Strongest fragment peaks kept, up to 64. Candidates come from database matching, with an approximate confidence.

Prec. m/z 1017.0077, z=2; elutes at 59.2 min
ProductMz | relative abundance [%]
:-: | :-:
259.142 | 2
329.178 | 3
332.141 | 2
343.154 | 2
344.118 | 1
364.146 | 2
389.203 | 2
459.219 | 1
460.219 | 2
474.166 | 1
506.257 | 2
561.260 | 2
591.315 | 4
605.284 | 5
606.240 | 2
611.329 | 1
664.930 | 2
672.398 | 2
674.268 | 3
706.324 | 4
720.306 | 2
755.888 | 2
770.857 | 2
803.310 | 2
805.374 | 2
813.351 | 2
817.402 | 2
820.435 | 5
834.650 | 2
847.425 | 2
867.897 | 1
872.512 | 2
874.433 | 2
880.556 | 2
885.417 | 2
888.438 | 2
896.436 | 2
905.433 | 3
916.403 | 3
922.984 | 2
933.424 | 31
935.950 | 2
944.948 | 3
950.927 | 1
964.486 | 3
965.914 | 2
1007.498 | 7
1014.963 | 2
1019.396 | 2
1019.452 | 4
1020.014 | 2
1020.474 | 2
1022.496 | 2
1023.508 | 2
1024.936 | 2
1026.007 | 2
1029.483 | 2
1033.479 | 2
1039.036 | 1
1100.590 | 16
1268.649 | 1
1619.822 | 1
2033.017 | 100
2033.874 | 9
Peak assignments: y3 +NQK at 389.203; y5 +TT at 591.315; y6 +D at 706.324; y10 at 1100.590; y16²⁺ at 896.436; b3 +LQS at 329.178; b5 +EF at 605.284; b6 +D at 720.306; b8 +NV at 933.424; b8-NH3 at 916.403; a8 at 905.433; int. SEF at 364.146
Call: LQSEFDNVPLALDTTNQK (confidence 0.85)
PTMs: none | Elemental formula: C88H141N23O32 | Calculated monoisotopic mass: 2032.0113 Da | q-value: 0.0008 | Neutral mass: 2032.001 Da | Peptide ends: one end was not made by the enzyme

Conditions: Proteolysis: trypsin.